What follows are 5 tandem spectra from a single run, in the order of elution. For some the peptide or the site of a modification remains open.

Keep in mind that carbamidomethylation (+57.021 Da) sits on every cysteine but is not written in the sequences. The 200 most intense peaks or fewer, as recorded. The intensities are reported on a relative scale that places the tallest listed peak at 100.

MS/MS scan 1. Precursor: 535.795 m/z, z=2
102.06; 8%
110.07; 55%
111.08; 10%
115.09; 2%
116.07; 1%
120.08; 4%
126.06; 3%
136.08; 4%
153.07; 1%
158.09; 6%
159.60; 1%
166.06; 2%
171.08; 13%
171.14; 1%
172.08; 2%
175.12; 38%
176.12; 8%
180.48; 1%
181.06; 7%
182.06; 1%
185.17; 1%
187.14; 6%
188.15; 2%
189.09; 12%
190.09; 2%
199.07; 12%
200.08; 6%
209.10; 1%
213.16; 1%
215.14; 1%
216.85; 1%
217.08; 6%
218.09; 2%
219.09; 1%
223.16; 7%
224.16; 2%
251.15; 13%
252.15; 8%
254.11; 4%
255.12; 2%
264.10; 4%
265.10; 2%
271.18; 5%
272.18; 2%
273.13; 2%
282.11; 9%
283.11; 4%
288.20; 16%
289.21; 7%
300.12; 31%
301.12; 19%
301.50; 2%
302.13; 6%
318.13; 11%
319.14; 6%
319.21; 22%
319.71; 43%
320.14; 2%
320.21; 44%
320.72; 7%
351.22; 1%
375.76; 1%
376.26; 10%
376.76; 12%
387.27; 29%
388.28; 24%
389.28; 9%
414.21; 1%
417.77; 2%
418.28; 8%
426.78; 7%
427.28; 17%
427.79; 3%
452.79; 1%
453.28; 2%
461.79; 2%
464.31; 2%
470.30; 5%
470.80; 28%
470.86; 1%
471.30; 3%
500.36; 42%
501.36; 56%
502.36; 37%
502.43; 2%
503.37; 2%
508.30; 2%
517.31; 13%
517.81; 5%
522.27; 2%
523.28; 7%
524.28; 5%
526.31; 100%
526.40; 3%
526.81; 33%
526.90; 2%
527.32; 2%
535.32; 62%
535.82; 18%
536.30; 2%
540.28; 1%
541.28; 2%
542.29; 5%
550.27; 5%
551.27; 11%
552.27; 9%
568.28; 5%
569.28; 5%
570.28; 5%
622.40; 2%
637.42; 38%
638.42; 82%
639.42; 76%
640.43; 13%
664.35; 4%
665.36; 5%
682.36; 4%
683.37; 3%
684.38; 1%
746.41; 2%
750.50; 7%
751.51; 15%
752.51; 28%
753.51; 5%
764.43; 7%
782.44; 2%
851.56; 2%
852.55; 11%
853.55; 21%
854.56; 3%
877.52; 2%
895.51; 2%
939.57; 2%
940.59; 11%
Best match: unidentified

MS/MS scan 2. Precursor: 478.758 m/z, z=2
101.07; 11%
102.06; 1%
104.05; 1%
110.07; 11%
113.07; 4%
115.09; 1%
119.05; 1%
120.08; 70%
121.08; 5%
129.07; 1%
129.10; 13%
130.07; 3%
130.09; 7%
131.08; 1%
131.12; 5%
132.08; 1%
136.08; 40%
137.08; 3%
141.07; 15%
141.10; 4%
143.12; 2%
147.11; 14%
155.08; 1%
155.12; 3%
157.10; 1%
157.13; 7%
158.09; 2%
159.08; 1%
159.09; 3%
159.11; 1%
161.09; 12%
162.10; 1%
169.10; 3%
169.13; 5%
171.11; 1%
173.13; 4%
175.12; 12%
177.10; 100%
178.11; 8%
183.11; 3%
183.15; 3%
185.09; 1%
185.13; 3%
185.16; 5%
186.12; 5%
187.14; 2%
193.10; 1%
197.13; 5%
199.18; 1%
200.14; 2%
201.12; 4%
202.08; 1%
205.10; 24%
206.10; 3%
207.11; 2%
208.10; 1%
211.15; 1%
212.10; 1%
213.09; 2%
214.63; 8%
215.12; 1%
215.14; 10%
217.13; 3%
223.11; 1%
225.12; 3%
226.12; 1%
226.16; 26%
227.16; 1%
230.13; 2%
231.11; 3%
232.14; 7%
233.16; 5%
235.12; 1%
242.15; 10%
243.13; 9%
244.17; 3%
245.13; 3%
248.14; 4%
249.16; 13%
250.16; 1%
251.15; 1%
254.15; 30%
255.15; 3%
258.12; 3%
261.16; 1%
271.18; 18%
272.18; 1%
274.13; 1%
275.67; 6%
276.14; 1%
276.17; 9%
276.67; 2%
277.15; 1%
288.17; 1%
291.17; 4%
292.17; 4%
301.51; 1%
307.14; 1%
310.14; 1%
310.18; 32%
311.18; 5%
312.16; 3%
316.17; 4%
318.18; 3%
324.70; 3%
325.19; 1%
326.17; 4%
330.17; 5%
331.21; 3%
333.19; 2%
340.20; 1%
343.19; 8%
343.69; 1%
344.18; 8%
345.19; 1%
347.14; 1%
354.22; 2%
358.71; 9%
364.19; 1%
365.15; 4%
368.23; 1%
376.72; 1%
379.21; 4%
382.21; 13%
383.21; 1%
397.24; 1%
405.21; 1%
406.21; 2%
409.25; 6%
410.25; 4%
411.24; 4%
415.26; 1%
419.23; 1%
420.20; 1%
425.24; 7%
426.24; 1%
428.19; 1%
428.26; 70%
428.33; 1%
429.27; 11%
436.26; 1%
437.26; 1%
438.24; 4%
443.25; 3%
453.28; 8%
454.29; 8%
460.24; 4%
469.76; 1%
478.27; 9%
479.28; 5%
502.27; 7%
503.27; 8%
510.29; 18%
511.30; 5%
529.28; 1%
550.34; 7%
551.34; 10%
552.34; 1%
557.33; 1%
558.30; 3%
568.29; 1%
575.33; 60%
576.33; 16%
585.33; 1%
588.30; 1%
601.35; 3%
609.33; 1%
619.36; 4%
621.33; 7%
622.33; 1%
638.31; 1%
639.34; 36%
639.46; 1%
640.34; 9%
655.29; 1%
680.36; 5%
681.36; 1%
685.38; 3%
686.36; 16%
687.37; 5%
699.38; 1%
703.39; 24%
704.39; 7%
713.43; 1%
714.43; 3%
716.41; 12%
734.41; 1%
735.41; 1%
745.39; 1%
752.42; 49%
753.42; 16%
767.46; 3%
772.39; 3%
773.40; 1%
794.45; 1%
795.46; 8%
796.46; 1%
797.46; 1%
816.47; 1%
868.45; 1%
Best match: GFLETVYK
Match confidence: fairly confident
Mods: none; Explained intensity: 39%; Backbone bonds with an ion: 6 of 7
Interpreted peaks:
* 102.06 = imm. E
* 120.08 = imm. F
* 121.08 = imm. F isotope
* 129.10 = y1-H2O
* 130.09 = y1-NH3
* 136.08 = imm. Y
* 137.08 = imm. Y isotope
* 147.11 = y1
* 177.10 = a2
* 178.11 = a2 isotope
* 205.10 = b2
* 206.10 = b2 isotope
* 292.17 = y2-H2O
* 310.18 = y2
* 311.18 = y2 isotope
* 312.16 = int ETV-H2O
* 318.18 = b3
* 326.17 = int LET-H2O
* 330.17 = int ETV
* 344.18 = int LET
* 345.19 = int LET isotope
* 364.19 = int TVY
* 376.72 = y6 2+
* 409.25 = y3
* 443.25 = int LETV
* 469.76 = p-H2O 2+
* 510.29 = y4
* 511.30 = y4 isotope
* 621.33 = y5-H2O
* 622.33 = y5-H2O isotope
* 639.34 = y5
* 640.34 = y5 isotope
* 734.41 = y6-H2O
* 735.41 = y6-H2O isotope
* 752.42 = y6
* 753.42 = y6 isotope

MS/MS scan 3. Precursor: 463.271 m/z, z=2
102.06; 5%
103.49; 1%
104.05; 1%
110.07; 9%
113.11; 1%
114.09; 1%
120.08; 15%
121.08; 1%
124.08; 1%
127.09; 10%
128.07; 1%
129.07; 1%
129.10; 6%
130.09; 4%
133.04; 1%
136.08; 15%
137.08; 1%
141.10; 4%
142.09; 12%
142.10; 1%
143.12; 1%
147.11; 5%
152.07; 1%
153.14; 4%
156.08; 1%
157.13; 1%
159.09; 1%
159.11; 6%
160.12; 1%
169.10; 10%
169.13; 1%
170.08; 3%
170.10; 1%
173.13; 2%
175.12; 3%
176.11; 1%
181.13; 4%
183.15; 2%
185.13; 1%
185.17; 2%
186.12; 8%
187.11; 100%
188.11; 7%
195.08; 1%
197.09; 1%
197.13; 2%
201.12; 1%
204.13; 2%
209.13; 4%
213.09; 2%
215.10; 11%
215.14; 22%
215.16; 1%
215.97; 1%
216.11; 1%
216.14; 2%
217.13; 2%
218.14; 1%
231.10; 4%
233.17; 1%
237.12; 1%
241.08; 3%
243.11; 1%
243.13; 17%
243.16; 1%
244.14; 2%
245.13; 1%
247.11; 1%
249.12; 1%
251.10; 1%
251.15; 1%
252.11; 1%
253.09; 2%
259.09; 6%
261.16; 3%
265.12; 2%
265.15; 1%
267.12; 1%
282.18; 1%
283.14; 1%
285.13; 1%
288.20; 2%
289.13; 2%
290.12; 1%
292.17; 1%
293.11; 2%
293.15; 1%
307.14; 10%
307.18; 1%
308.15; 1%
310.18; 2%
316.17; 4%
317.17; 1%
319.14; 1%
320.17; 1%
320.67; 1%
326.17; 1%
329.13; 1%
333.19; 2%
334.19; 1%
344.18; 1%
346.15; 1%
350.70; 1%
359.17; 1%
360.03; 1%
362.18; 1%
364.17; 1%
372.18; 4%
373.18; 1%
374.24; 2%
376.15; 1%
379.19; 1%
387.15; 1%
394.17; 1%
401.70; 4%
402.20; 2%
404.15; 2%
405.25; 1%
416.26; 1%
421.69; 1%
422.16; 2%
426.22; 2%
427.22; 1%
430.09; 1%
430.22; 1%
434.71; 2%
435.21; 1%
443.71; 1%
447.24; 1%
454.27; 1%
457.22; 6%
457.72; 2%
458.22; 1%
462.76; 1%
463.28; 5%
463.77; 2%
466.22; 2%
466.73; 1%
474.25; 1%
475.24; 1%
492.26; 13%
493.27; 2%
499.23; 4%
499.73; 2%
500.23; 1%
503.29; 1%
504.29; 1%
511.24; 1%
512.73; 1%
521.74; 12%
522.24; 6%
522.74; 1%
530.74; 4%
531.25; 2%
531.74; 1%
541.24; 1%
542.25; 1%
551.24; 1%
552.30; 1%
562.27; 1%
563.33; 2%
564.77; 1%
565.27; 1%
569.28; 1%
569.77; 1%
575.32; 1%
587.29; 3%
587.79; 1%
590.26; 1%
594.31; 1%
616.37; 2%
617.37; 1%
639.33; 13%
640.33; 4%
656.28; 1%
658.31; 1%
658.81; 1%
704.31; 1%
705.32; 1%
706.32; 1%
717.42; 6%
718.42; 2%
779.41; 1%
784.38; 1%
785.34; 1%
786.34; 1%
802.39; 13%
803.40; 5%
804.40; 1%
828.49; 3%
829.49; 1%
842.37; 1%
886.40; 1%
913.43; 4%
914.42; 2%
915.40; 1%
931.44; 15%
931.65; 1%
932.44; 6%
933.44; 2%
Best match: not identified

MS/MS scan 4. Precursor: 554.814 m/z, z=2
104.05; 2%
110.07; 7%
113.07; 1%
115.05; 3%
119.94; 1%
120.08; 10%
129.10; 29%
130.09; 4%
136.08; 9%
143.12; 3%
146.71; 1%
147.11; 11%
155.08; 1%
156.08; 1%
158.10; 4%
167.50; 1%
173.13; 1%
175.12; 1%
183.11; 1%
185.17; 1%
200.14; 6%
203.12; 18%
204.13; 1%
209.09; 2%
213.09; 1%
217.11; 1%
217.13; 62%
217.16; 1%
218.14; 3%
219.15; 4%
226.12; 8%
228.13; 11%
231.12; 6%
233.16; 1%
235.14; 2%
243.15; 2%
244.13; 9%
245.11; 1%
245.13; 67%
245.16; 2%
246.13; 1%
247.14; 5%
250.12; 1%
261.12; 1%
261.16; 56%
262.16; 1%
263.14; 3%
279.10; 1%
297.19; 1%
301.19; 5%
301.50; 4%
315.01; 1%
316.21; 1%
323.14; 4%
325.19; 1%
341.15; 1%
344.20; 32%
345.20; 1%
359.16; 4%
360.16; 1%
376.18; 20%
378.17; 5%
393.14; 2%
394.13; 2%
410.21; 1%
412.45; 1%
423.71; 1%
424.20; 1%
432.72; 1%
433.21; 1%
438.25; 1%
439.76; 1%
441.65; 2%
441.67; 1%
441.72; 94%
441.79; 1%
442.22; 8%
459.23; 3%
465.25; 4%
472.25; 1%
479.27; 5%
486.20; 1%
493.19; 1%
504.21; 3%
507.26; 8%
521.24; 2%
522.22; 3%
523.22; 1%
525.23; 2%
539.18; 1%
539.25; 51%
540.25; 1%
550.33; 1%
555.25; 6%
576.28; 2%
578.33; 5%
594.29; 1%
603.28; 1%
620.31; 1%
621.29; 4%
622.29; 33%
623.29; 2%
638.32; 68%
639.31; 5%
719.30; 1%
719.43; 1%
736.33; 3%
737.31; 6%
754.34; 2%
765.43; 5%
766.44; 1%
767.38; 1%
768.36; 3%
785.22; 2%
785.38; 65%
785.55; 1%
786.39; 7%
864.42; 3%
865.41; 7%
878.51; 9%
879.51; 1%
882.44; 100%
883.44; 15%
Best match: MVIDVLHPGK
Match confidence: tentative
Interpreted peaks:
* 104.05 = imm. M
* 110.07 = imm. H
* 129.10 = y1-H2O
* 130.09 = y1-NH3
* 147.11 = y1
* 203.12 = a2
* 204.13 = a2 isotope
* 231.12 = b2
* 301.19 = y3
* 316.21 = a3
* 344.20 = b3
* 345.20 = b3 isotope
* 438.25 = y4
* 439.76 = y8 2+
* 459.23 = b4
* 765.43 = y7
* 878.51 = y8
* 879.51 = y8 isotope

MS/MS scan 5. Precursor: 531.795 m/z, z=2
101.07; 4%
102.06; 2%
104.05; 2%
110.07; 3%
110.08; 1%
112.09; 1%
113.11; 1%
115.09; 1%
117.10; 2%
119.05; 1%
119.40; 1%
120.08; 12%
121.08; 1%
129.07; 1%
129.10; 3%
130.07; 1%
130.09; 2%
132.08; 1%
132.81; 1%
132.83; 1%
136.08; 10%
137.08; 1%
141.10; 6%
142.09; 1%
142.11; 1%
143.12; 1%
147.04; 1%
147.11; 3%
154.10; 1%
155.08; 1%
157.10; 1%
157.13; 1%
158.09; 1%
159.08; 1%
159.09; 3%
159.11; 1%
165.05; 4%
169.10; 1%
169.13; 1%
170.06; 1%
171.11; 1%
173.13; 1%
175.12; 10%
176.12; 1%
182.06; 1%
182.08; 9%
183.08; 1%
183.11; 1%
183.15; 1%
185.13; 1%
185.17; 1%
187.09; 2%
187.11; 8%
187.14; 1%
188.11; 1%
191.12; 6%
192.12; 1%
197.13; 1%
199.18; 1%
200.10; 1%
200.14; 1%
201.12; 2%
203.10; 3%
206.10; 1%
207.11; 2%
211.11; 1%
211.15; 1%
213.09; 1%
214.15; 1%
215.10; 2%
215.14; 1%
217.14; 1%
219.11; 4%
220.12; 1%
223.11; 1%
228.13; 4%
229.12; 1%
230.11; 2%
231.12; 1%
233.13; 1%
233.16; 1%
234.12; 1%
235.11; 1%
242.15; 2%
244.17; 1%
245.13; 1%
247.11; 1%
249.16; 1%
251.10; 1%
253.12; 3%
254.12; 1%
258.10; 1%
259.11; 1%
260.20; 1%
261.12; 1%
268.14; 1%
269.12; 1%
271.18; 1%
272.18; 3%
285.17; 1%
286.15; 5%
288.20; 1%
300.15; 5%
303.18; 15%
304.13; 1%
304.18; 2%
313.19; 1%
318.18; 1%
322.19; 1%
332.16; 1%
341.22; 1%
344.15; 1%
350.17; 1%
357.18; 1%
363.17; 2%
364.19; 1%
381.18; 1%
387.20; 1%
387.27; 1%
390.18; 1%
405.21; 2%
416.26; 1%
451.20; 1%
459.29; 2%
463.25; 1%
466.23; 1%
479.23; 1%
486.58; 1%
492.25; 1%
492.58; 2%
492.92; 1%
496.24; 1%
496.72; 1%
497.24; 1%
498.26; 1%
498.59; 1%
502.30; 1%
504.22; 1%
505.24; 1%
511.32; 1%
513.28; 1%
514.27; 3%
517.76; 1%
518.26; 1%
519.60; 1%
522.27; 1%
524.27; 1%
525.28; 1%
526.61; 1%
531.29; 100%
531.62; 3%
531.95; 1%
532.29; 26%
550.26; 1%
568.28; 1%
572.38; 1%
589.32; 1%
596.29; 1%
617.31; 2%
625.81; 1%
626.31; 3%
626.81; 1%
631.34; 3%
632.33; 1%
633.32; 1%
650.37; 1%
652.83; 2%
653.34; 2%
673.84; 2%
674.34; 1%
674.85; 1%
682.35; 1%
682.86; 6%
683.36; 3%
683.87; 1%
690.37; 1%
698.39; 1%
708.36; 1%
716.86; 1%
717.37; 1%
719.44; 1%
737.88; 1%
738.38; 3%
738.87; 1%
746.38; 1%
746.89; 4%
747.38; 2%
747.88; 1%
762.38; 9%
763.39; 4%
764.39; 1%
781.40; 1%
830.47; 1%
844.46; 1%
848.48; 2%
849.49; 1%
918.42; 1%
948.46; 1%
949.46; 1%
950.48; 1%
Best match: DVEFLAQLK
Match confidence: leaning
Interpreted peaks:
* 101.07 = imm. Q
* 102.06 = imm. E
* 120.08 = imm. F
* 121.08 = imm. F isotope
* 129.10 = y1-H2O
* 130.09 = y1-NH3
* 147.11 = y1
* 187.11 = a2
* 188.11 = a2 isotope
* 215.10 = b2
* 260.20 = y2
* 344.15 = b3
* 459.29 = y4
* 572.38 = y5
* 719.44 = y6
* 830.47 = y7-H2O
* 848.48 = y7

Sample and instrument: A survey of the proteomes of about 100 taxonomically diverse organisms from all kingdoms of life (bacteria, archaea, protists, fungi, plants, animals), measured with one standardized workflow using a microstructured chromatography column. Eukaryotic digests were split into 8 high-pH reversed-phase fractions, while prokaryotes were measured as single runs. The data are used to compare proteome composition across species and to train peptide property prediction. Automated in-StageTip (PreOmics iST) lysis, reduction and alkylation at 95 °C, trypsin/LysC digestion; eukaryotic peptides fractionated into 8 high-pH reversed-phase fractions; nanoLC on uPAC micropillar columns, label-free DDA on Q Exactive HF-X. Conditions of this sample: organism: Gallus gallus; fraction: high-pH fraction 7. Protease used: trypsin. MS/MS fragmentation: HCD.